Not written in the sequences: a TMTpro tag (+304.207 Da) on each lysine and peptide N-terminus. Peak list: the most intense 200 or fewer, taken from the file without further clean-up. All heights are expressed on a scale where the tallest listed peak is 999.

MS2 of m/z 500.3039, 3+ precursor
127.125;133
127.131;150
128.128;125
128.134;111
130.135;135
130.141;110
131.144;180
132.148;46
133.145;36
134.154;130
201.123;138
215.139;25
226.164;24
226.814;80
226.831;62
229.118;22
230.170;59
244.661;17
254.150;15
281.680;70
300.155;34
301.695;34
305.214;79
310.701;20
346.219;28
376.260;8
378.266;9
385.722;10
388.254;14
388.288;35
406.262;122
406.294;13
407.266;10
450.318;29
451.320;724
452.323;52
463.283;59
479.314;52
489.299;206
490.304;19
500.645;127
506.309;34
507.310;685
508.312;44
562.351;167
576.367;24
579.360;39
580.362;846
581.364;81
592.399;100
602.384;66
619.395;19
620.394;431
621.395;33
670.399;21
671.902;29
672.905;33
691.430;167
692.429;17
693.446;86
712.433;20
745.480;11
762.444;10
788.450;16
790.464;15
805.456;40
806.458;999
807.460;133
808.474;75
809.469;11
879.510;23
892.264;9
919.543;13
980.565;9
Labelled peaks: y1 +K 451.320 | y1++ 226.164 | y2 +E 580.362 | y3 +I 693.446 | y4 +D 808.474 | y5 +A 879.510 | b1 +T 406.262 | b2 +T 507.310 | b3 +I 620.394 | b4 +A 691.430 | b5 +D 806.458 | b6 +I 919.543 | y2-H2O 562.351 | y2-H2O++ 281.680 | y4-H2O 790.464 | b2-H2O 489.299 | b3-H2O 602.384 | b5-H2O 788.450 | a1 378.266 | a2 479.314 | a3 592.399 | internal-DI-CO 201.123 | internal-TI 215.139 | internal-DI 229.118 | internal-IAD 300.155 | whole tag 305.214 | reporter ion 127.125 | reporter ion 127.131 | reporter ion 128.128 | reporter ion 128.134 | reporter ion 130.135 | reporter ion 130.141 | reporter ion 131.144 | reporter ion 132.148 | reporter ion 133.145 | reporter ion 134.154 | b1 iso1 407.266 | y1 iso1 452.323 | b2-H2O iso1 490.304 | b2 iso1 508.312 | y2 iso1 581.364 | b3 iso1 621.395 | b4 iso1 692.429 | b5 iso1 807.460
Ranked matches:
  TTIADIEK [firm]
Modified residues: only the fixed ones; Chemical formula: C54[13C]14H117N11[15N]4O21; Share of listed intensity explained: 88%; Bonds covered: 7 of 7; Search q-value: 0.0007

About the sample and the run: Digested with trypsin. Recorded on Orbitrap Fusion Lumos.